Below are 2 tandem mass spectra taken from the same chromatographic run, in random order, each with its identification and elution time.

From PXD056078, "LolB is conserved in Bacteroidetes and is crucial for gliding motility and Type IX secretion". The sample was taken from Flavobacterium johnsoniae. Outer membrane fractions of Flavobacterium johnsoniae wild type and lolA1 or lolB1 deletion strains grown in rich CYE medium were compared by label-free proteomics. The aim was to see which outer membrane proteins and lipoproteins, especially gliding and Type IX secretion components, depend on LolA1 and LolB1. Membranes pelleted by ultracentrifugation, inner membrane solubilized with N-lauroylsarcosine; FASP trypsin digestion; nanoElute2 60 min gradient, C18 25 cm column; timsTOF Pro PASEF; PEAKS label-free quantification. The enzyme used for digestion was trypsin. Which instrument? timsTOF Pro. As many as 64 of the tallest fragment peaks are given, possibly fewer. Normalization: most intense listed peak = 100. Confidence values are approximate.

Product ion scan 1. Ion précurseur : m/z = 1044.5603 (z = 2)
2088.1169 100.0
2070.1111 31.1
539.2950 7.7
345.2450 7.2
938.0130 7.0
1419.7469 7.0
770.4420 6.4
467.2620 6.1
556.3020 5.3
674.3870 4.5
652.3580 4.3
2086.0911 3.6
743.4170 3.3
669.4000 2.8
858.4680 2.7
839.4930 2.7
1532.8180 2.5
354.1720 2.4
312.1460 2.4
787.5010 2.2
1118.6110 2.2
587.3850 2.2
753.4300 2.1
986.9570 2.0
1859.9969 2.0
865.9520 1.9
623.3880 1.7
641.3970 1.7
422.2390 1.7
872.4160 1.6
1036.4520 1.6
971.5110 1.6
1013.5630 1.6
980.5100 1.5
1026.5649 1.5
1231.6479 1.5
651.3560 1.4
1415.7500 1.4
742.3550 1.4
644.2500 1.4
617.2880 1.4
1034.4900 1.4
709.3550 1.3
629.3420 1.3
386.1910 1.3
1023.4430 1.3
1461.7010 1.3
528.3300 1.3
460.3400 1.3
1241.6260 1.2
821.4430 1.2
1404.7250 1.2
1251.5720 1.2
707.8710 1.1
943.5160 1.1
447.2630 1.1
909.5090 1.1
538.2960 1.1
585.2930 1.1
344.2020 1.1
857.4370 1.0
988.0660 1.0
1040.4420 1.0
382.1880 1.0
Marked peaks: {"y3": 345.2450, "y5": 587.3850, "y7": 787.5010, "y11": 1231.6479, "y13": 1419.7469, "y14": 1532.8180, "y17(2+)": 909.5090, "y18(2+)": 938.0130, "b6": 556.3020, "b7": 669.4000, "b8": 770.4420, "b10": 971.5110, "y9-NH3": 1013.5630, "b4-H2O": 354.1720, "b5-H2O": 467.2620, "b6-H2O": 538.2960, "b7-NH3": 652.3580, "a7": 641.3970, "p": 2088.1169}
ID: NVGTIALTSNSNELSEIVVK
Match confidence: very high
Elution time: 44.8 minutes

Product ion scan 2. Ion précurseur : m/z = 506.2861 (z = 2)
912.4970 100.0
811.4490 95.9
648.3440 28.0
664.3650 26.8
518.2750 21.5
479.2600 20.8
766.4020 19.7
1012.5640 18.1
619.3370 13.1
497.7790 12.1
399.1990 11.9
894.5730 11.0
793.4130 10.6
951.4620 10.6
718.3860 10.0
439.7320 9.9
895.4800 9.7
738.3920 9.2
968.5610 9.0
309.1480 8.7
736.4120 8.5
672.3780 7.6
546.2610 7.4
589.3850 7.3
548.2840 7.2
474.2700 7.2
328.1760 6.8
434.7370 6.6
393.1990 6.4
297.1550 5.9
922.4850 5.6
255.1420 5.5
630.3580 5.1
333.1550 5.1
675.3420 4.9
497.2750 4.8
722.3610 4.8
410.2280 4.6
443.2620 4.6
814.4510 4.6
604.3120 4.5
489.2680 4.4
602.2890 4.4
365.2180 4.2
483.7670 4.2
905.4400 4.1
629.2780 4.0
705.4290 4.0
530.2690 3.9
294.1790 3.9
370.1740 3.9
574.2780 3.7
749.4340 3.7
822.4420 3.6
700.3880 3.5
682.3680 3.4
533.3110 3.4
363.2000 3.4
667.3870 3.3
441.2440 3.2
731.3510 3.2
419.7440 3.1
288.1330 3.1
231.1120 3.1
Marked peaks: {"y2": 294.1790, "y3": 365.2180, "y4": 479.2600, "y5": 664.3650, "y6": 811.4490, "y7": 912.4970, "b4": 533.3110, "b6": 718.3860, "y7-NH3": 895.4800, "b6-H2O": 700.3880, "p-H2O(2+)": 497.2750, "p-NH3(2+)": 497.7790, "int(NAF)": 333.1550, "int(FK[Carbamidomethyl]NA)": 518.2750, "int(TFK[Carbamidomethyl]N)": 548.2840}
ID: VTFK[Carbamidomethyl]NAFK
Match confidence: high
Elution time: 21.6 minutes